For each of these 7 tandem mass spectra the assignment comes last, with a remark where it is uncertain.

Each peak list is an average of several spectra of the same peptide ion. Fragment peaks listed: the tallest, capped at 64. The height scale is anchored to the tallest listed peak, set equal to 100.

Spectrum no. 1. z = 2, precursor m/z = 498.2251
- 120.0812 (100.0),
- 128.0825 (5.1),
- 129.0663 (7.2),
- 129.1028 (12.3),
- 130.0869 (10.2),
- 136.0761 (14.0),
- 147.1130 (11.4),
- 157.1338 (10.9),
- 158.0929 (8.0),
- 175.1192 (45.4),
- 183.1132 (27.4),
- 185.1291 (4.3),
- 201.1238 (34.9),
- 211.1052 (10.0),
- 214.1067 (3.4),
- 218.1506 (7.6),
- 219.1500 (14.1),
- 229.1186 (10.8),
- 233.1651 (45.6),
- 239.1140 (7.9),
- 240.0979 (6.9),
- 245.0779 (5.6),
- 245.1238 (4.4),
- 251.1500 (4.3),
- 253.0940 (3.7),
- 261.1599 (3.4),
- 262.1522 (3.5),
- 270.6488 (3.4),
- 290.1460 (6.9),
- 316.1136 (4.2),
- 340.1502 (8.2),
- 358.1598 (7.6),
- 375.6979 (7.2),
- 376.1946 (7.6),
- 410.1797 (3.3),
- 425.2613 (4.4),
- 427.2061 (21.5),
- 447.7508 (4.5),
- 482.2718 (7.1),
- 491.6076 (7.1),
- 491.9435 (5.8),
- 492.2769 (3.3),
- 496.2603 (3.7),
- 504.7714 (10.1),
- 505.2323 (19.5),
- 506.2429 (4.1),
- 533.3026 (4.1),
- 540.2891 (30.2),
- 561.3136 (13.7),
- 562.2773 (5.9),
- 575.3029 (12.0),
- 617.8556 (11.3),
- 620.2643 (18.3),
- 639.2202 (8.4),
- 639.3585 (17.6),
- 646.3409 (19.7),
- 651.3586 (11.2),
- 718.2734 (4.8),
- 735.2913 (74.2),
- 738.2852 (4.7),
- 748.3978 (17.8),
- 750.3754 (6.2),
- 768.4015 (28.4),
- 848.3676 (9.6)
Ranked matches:
* FIDDENSR, almost certain
Calculated monoisotopic mass: 994.4356 Da
Cleavages seen: 7 of 7
Stretches of unproven order: none
Annotation:
mz,ion
175.1192,y1
262.1522,y2
505.2323,y4
735.2913,y6
848.3676,y7
261.1599,b2
376.1946,b3
620.2643,b5
158.0929,y1-NH3
245.1238,y2-NH3
718.2734,y6-NH3
233.1651,a2
201.1238,internal ID-CO
229.1186,internal ID
245.0779,internal DE
120.0812,imm F
506.2429,y4 13C

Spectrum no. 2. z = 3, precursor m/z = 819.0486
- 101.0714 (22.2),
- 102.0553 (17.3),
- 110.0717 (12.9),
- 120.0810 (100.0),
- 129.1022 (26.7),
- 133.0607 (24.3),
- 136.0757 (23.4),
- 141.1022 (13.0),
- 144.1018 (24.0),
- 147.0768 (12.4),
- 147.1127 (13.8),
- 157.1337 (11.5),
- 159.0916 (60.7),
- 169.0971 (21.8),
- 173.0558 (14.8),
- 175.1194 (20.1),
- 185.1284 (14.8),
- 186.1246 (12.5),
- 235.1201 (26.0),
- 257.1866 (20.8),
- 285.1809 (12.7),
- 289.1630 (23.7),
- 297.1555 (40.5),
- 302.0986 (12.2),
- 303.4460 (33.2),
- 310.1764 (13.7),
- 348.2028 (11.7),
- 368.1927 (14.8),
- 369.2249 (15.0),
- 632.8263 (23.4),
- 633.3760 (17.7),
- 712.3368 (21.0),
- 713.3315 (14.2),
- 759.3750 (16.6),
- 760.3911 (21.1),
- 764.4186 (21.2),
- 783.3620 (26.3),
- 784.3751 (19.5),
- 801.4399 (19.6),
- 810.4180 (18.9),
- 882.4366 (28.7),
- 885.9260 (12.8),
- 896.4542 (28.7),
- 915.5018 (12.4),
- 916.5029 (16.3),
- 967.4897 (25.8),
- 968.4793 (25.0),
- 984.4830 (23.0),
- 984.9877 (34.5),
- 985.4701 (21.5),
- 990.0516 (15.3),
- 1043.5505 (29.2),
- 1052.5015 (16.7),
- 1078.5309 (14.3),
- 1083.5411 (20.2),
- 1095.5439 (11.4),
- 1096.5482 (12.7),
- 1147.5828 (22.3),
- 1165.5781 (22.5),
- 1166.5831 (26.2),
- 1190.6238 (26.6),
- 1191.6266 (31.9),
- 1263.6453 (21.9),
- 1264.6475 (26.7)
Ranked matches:
* GDEWGFGWNAGILYELDKDNR, highly likely
Calculated monoisotopic mass: 2454.1240 Da
Cleavages seen: 9 of 20
Stretches of unproven order: G1-D2, G5-F6, G7-I12, Y14-E15, L16-D19
Annotation:
mz,ion
175.1194,y1
289.1630,y2
760.3911,y6
1052.5015,y8
1165.5781,y9
882.4366,y15^2+
984.4830,y17^2+
173.0558,b2
302.0986,b3
1147.5828,y9-H2O
102.0553,imm E
120.0810,imm F
136.0757,imm Y
159.0916,imm W
984.9877,y17^2+ 13C
1166.5831,y9 13C

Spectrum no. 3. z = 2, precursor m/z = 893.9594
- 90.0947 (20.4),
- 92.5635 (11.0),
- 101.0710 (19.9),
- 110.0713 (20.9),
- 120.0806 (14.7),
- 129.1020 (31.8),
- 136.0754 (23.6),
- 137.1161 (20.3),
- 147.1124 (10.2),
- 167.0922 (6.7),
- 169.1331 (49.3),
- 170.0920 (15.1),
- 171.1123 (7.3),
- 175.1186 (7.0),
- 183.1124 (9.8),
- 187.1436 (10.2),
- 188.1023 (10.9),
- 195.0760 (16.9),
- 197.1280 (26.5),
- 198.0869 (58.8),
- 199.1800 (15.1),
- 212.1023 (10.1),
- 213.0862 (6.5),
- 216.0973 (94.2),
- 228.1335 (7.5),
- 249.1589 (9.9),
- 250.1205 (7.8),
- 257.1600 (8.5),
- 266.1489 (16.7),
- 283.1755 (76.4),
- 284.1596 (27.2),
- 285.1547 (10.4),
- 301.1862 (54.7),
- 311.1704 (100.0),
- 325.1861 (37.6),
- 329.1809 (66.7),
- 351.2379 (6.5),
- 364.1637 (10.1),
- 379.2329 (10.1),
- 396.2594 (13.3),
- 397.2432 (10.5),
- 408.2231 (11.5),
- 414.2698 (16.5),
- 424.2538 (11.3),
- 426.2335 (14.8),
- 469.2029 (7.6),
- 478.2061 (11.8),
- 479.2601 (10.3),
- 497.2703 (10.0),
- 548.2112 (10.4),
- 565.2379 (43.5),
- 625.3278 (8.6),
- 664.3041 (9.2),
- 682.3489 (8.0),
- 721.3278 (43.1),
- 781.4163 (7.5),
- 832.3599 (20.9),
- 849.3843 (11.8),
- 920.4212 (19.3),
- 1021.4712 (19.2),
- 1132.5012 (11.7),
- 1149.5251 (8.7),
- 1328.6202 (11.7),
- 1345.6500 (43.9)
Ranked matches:
* GGTLIPVQTAQGVSNNCK, almost certain
Calculated monoisotopic mass: 1785.9043 Da
Cleavages seen: 14 of 17
Stretches of unproven order: G1-T3, P6-V7
Annotation:
mz,ion
147.1124,y1
250.1205,y2
364.1637,y3
478.2061,y4
565.2379,y5
664.3041,y6
721.3278,y7
849.3843,y8
920.4212,y9
1021.4712,y10
1149.5251,y11
1345.6500,y13
216.0973,b3
329.1809,b4
129.1020,y1-H2O
548.2112,y5-NH3
832.3599,y8-NH3
1132.5012,y11-NH3
1328.6202,y13-NH3
198.0869,b3-H2O
311.1704,b4-H2O
424.2538,b5-H2O
188.1023,a3
301.1862,a4
169.1331,internal PV-CO
197.1280,internal PV
228.1335,internal VQ
285.1547,internal QGV
325.1861,internal PVQ
426.2335,internal PVQT
497.2703,internal PVQTA
625.3278,internal PVQTAQ
101.0710,imm Q

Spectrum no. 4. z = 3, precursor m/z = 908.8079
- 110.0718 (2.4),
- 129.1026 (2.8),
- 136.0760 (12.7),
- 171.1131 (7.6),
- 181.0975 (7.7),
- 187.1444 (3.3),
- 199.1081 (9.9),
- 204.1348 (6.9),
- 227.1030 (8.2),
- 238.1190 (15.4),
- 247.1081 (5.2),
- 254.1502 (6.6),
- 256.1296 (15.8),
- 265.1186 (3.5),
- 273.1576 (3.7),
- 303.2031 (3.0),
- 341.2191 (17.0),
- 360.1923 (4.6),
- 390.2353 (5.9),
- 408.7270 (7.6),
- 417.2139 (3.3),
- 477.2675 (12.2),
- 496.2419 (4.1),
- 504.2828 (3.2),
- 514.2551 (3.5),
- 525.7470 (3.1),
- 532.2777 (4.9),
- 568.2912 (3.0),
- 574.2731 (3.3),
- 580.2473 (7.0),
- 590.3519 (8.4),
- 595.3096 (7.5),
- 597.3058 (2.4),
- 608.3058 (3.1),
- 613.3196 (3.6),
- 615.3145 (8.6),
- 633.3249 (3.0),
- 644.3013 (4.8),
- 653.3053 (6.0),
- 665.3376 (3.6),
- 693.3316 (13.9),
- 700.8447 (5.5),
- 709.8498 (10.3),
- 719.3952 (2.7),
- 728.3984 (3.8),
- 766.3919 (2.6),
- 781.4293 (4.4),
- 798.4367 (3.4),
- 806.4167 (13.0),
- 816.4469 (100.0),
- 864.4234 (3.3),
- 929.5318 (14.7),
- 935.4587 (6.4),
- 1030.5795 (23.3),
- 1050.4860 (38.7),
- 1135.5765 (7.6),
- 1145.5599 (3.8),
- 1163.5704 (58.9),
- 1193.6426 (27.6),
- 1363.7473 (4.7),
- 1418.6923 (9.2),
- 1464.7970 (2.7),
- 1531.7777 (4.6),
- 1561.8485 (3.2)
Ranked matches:
* GEANAHLIEDIPTGIYTIPEISSVGK, almost certain
Calculated monoisotopic mass: 2723.4018 Da
Cleavages seen: 19 of 25
Stretches of unproven order: G1-H6, G25-K26
Annotation:
mz,ion
204.1348,y2
303.2031,y3
390.2353,y4
477.2675,y5
590.3519,y6
719.3952,y7
816.4469,y8
408.7270,y8^2+
929.5318,y9
1030.5795,y10
1193.6426,y11
1363.7473,y13
1464.7970,y14
1561.8485,y15
781.4293,y15^2+
580.2473,b6
693.3316,b7
806.4167,b8
935.4587,b9
1050.4860,b10
525.7470,b10^2+
1163.5704,b11
1418.6923,b14
709.8498,b14^2+
1531.7777,b15
766.3919,b15^2+
129.1026,y1-H2O
798.4367,y8-H2O
1145.5599,b11-H2O
700.8447,b14-H2O^2+
665.3376,a7
1135.5765,a11
171.1131,internal GI
181.0975,internal PT-H2O
199.1081,internal PT
227.1030,internal PE
238.1190,internal PTG-H2O
247.1081,internal YT-H2O
256.1296,internal PTG
265.1186,internal YT
514.2551,internal PEISS
532.2777,internal PTGIY
613.3196,internal PEISSV
633.3249,internal PTGIYT
110.0718,imm H
136.0760,imm Y

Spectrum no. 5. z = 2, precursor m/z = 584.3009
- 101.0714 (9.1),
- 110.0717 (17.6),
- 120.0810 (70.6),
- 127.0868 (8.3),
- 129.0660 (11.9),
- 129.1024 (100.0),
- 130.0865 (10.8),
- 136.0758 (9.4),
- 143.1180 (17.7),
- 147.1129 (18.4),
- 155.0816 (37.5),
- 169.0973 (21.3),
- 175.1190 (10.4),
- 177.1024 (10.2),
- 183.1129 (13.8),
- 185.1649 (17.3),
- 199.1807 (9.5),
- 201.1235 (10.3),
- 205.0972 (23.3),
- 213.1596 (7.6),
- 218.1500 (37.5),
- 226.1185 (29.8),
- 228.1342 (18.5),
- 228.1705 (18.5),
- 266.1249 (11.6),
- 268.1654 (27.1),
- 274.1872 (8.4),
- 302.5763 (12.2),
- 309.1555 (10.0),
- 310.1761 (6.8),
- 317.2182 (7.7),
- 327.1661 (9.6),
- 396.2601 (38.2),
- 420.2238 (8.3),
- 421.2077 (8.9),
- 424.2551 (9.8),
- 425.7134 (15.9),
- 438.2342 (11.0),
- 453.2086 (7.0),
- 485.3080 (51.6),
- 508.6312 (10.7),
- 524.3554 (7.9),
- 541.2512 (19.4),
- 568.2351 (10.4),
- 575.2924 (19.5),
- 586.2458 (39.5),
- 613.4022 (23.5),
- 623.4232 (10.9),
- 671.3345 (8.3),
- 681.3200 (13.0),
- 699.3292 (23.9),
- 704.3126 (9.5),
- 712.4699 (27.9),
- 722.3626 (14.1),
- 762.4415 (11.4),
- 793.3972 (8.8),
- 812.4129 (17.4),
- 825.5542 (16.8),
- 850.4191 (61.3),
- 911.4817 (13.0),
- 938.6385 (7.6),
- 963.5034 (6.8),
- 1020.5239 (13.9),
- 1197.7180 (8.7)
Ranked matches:
* FGIGAFHQYK, almost certain
Calculated monoisotopic mass: 1166.5873 Da
Cleavages seen: 9 of 9
Stretches of unproven order: none
Annotation:
mz,ion
147.1129,y1
310.1761,y2
438.2342,y3
575.2924,y4
722.3626,y5
793.3972,y6
850.4191,y7
425.7134,y7^2+
963.5034,y8
1020.5239,y9
205.0972,b2
129.1024,y1-H2O
130.0865,y1-NH3
420.2238,y3-H2O
421.2077,y3-NH3
177.1024,a2
228.1342,internal GIG
101.0714,imm Q
110.0717,imm H
120.0810,imm F
136.0758,imm Y

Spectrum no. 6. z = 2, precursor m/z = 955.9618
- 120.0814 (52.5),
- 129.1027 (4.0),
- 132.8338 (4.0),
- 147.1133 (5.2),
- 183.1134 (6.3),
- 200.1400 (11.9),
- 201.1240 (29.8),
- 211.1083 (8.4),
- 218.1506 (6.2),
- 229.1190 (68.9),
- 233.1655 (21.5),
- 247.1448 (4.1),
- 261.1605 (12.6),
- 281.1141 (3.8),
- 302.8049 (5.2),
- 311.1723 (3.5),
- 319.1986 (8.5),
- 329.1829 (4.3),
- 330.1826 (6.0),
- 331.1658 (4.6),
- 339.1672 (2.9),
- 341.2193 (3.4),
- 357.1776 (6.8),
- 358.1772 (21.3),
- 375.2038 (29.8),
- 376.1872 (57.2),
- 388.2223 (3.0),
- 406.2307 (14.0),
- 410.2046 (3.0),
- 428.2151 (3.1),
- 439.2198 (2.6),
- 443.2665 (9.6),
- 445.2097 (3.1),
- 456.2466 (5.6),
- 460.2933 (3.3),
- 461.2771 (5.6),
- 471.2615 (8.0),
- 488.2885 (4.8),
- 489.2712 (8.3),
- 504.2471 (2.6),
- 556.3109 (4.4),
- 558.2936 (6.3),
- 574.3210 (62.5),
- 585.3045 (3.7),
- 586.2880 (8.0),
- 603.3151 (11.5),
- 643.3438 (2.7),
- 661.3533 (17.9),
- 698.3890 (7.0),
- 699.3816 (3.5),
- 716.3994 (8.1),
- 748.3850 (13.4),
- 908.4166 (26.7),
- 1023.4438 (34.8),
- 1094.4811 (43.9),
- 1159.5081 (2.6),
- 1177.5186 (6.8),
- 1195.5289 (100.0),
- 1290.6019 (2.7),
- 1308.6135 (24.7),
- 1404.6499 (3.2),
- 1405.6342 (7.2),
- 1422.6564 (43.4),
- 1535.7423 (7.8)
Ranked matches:
* EVFINITADC[Carbamidomethyl]SSPASTAK, almost certain
Calculated monoisotopic mass: 1909.9091 Da
Cleavages seen: 15 of 17
Stretches of unproven order: E1-V2, P13-A14
Annotation:
mz,ion
147.1133,y1
218.1506,y2
319.1986,y3
406.2307,y4
574.3210,y6
661.3533,y7
748.3850,y8
908.4166,y9
1023.4438,y10
1094.4811,y11
1195.5289,y12
1308.6135,y13
1422.6564,y14
1535.7423,y15
229.1190,b2
376.1872,b3
489.2712,b4
603.3151,b5
716.3994,b6
129.1027,y1-H2O
200.1400,y2-H2O
388.2223,y4-H2O
556.3109,y6-H2O
643.3438,y7-H2O
1177.5186,y12-H2O
1290.6019,y13-H2O
1404.6499,y14-H2O
1405.6342,y14-NH3
211.1083,b2-H2O
358.1772,b3-H2O
471.2615,b4-H2O
585.3045,b5-H2O
586.2880,b5-NH3
698.3890,b6-H2O
201.1240,a2
461.2771,a4
233.1655,internal FI-CO
247.1448,internal VF
261.1605,internal FI
311.1723,internal NIT-H2O
329.1829,internal NIT
331.1658,internal ASTA
341.2193,internal INI
357.1776,internal PAST
375.2038,internal FIN
428.2151,internal PASTA
488.2885,internal FINI
120.0814,imm F
699.3816,b6-H2O 13C

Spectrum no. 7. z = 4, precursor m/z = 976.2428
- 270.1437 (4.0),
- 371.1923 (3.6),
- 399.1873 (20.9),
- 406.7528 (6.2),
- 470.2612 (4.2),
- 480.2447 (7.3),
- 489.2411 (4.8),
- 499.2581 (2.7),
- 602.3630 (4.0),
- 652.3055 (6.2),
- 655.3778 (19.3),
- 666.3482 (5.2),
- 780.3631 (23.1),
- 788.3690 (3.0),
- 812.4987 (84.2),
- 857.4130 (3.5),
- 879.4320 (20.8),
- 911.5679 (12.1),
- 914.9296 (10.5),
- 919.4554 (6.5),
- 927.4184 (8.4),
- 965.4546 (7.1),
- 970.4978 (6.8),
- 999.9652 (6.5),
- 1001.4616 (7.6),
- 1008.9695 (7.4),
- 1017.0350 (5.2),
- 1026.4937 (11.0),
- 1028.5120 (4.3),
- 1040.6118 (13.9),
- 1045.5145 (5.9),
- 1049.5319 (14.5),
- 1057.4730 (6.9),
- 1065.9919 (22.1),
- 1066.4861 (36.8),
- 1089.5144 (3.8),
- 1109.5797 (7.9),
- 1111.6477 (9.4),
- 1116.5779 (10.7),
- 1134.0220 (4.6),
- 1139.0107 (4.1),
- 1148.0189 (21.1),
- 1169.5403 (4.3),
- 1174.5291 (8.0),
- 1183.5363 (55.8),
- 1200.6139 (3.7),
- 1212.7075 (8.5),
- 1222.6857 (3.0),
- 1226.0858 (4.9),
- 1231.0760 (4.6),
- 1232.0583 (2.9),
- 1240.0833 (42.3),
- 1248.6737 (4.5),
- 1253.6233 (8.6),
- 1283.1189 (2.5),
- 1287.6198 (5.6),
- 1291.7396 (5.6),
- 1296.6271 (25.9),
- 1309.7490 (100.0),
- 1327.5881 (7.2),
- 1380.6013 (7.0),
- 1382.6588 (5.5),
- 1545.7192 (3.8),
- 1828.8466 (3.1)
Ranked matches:
* FAGDLFHTR[Deamidated]PLEEEADTSN[Deamidated]YALIPTAEVPLTNLVR, about even
Annotation:
mz,ion
602.3630,y5
812.4987,y7
406.7528,y7^2+
911.5679,y8
1040.6118,y9
1111.6477,y10
1309.7490,y12
655.3778,y12^2+
788.3690,b7
1291.7396,y12-H2O
1232.0583,b22-NH3^2+
270.1437,internal PTA
399.1873,internal PTAE

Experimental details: Organism of origin: Escherichia coli. Frag. method: HCD.